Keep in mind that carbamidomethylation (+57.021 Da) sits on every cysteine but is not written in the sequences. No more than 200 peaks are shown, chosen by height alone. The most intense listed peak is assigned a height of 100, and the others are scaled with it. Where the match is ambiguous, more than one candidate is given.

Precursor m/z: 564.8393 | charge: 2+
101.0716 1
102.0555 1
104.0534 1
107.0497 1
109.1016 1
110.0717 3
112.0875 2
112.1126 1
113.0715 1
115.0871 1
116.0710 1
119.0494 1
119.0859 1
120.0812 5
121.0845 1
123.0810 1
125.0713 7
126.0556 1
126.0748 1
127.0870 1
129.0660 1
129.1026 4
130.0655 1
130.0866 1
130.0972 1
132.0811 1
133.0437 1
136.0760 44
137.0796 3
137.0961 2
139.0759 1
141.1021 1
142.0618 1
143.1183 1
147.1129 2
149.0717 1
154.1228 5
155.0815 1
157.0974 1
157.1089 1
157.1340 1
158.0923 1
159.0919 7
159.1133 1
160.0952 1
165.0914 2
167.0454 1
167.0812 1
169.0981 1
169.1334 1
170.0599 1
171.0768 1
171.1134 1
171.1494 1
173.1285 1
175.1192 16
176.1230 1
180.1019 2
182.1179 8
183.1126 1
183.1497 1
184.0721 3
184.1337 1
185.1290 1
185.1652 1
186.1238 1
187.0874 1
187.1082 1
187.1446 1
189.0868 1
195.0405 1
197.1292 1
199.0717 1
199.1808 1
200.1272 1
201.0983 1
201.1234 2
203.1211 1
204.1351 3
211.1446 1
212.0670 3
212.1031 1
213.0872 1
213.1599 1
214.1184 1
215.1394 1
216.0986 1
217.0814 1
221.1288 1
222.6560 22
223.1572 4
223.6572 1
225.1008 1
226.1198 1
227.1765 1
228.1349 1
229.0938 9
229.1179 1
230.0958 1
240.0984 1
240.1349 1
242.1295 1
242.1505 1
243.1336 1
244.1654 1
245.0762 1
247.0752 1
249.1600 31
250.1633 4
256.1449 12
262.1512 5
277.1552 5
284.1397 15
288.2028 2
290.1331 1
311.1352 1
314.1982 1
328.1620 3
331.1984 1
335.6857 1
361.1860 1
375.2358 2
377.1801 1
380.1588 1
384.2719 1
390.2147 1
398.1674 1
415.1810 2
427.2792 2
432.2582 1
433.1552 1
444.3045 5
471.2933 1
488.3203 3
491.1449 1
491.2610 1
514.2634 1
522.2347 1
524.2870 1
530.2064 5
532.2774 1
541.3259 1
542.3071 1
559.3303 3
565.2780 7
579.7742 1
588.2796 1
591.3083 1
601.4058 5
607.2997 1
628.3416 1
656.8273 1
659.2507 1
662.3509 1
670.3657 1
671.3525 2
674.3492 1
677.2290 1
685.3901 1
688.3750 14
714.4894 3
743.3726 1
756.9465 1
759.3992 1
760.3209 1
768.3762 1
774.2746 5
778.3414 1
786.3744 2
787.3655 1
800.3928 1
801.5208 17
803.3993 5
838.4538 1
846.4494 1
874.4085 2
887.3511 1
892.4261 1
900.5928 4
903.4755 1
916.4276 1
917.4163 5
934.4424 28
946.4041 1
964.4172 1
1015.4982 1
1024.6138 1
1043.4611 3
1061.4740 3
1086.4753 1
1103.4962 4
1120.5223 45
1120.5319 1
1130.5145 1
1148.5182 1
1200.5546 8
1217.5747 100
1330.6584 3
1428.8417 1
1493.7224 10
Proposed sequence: NNVSLLITVR, 0.90
Molecular formula: C49H89N15O15 | Mass error: -2.0 ppm | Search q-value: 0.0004 | Protein match: Metallo-beta-lactamase domain-containing protein (Tb07.13M20.130, Q57YC7) | Position in protein: 63-72 | Taxon: Trypanosoma brucei | Observed mass: 1127.664 Da | Residues whose order the peaks leave open: T8-V9
Fragment matches: 801.5208 = y(7)+; 175.1192 = y(1)+; 229.0938 = b(2)+; 601.4058 = y(5)+; 900.5928 = y(8)+; 714.4894 = y(6)+; 212.0670 = b(2)-NH3+; 328.1620 = b(3)+; 488.3203 = y(4)+; 112.0875 = Imm-R-NH3; 375.2358 = y(3)+; 158.0923 = y(1)-NH3+; 398.1674 = b(4)-NH3+; 311.1352 = b(3)-NH3+; 176.1230 = y(1)+ M+1; 201.0983 = a(2)+; 157.1089 = y(1)-H2O+; 471.2933 = y(4)-NH3+; 230.0958 = b(2)+ M+1

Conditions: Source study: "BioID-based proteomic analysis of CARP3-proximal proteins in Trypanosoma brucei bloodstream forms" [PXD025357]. Species of origin: Trypanosoma brucei. Proteolysis was carried out with trypsin. Instrument of acquisition: Q Exactive. The software merged each recognised isotope cluster into one peak at charge 1.